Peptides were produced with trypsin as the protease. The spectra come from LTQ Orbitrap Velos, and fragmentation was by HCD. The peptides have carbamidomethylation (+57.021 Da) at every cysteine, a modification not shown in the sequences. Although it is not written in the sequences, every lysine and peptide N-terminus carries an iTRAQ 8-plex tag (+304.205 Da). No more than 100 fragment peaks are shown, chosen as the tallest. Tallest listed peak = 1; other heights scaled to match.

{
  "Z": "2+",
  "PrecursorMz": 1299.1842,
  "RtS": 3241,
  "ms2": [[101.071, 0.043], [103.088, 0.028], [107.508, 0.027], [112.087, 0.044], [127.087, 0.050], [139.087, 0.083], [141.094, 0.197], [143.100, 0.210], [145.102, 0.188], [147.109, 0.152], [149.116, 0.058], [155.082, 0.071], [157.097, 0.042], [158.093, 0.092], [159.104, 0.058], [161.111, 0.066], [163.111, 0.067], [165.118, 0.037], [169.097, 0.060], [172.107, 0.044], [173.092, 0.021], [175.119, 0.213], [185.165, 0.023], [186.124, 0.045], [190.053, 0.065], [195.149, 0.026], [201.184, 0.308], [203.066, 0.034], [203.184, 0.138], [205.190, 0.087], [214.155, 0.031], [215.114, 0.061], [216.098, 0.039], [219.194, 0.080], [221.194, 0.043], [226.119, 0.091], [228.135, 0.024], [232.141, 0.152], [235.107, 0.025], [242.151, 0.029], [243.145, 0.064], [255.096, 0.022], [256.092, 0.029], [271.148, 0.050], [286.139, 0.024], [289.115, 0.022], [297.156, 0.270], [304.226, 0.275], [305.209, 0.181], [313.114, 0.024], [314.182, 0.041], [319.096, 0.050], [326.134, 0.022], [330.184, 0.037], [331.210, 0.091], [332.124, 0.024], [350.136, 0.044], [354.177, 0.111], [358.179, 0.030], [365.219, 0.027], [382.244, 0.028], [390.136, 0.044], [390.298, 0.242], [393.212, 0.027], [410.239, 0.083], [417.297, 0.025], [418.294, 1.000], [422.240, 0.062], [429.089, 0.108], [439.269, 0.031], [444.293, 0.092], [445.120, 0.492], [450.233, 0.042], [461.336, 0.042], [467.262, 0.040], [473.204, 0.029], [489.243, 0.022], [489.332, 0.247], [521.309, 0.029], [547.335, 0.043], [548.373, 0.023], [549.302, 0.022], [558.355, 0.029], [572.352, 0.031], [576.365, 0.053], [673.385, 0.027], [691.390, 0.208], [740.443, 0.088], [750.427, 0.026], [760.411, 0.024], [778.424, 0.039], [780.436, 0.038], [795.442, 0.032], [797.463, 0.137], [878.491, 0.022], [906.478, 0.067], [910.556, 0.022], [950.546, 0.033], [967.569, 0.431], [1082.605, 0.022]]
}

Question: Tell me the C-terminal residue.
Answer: Arginine, written R.

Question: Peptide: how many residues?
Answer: 22 amino acid residues.

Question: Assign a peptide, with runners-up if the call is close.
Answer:
#1 LASDSQFSDFLDGLGPAQLVGR, probability 0.99

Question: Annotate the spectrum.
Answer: 418.29 b1, 967.57 y10, 297.16 int. PAQ, 489.33 b2, 390.30 a1, 175.12 y1, 691.39 b4, 305.21 intact tag, 232.14 y2, 797.46 y8, 354.18 int. GPAQ, 444.29 y4, 158.09 y1-NH3, 226.12 int. GPA, 331.21 y3, 740.44 y7, 410.24 int. PAQL, 155.08 int. GP, 906.48 b6, 215.11 y2-NH3, 169.10 int. PA, 576.37 b3, 127.09 int. GP-CO, 350.14 int. FSD, 112.09 Imm-R-NH3, 101.07 Imm-Q, 157.10 int. VG, 461.34 a2, 314.18 y3-NH3, 216.10 int. SQ, 778.42 b5, 780.44 y8-NH3, 203.07 int. SD, 950.55 y10-NH3, 214.16 int. QL-CO, 572.35 y5, 558.36 b3-H2O, 242.15 int. QL, 673.39 b4-H2O, 750.43 a5, 235.11 int. FS, 228.14 int. GLG, 760.41 b5-H2O, 332.12 int. FSD-H2O, 286.14 int. LDG, 548.37 a3, 878.49 a6, 910.56 y9, 1082.61 y11

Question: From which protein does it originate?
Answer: Regulating synaptic membrane exocytosis protein 2 (Rims2, Q9JIS1, Rattus norvegicus), residues 1373 to 1394.

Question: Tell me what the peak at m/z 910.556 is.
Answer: The ion observed at m/z 910.556 is y9. It represents the last 9 residues (LGPAQLVGR), charge 1+.

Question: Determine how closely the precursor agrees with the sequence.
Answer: The deviation from the calculated m/z of 1299.1793 is +3.8 ppm.